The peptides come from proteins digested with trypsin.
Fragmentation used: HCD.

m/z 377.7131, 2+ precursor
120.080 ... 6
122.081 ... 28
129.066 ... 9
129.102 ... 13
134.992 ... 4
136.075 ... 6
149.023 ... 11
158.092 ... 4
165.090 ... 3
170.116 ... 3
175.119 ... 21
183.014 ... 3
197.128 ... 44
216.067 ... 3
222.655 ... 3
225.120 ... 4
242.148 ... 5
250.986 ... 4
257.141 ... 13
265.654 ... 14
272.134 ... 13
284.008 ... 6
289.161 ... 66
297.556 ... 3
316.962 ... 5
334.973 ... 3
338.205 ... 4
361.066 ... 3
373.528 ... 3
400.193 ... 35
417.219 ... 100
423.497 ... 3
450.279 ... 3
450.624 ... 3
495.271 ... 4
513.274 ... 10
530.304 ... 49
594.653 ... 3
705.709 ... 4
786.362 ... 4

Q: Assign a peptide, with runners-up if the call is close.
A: (-17.03)-QILQNR, probability 90%

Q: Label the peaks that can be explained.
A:
| m/z | ion |
|---|---|
| 158.092 | y1-17 |
| 175.119 | y1 |
| 197.128 | a2 |
| 225.120 | b2 |
| 242.148 | internal-LQ |
| 257.141 | y4-17^2 |
| 265.654 | y4^2 |
| 272.134 | y2-17 |
| 289.161 | y2 |
| 338.205 | b3 |
| 400.193 | y3-17 |
| 417.219 | y3 |
| 513.274 | y4-17 |
| 530.304 | y4 |

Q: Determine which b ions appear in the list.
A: b2 and b3.

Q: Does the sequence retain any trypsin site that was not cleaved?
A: None were missed.

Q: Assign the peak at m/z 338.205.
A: That's b3 at m/z 338.205, in other words the first 3 residues (QIL), charge 1+.

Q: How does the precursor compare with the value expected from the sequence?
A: The error is -2.2 ppm, given a calculated m/z of 377.7139.